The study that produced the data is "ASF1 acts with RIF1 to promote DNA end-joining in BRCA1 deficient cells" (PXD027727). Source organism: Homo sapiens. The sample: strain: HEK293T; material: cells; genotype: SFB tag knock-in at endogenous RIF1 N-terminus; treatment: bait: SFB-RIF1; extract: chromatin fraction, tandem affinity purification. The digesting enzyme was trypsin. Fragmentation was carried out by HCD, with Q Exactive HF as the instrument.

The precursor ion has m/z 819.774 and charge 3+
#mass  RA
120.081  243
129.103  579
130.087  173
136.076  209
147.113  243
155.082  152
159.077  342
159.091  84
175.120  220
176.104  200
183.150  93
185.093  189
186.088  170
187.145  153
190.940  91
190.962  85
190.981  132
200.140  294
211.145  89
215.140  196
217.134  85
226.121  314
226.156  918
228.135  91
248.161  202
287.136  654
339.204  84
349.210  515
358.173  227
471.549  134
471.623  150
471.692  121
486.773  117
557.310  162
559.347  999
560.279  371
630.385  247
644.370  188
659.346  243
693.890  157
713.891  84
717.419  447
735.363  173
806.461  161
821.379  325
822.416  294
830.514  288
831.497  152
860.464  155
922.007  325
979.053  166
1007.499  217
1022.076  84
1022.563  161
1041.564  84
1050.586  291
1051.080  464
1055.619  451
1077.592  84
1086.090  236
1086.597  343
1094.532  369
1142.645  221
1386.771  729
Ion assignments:
  559.347 y5
  226.156 int. PK
  1386.771 y13
  287.136 b3
  129.103 y1-H2O
  349.210 y3
  1051.080 y21^2 iso1
  1055.619 y10
  717.419 y7
  1086.597 y22^2 iso1
  159.077 b2
  922.007 y18^2
  226.121 int. PQ
  1050.586 y21^2
  630.385 y6
  147.113 y1
  120.081 imm F
  1086.090 y22^2
  358.173 b4
  1142.645 y11
  248.161 y2
  215.140 int. IT
  185.093 int. SP
  130.087 y1-NH3
  186.088 int. GQ
  557.310 int. PKPFS
  806.461 y15^2
  693.890 y13^2
  187.145 int. IT-CO
  183.150 int. PI-CO
  211.145 int. PI
  339.204 int. PQL
  1077.592 y22-NH3^2
  1041.564 y21-H2O^2
Matches: {"TGQAGSLSGSPKPFSPQLSAPITTK": "99%"}
Mods: none
Calculated mass: 2456.2911 Da
Bond coverage: 14 of 24
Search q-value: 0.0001
Protein: MYND-type zinc finger-containing chromatin reader ZMYND8 (ZMYND8, Q9ULU4)
Residues: 481-505
Taxon: Homo sapiens
Measured neutral mass: 2456.300 Da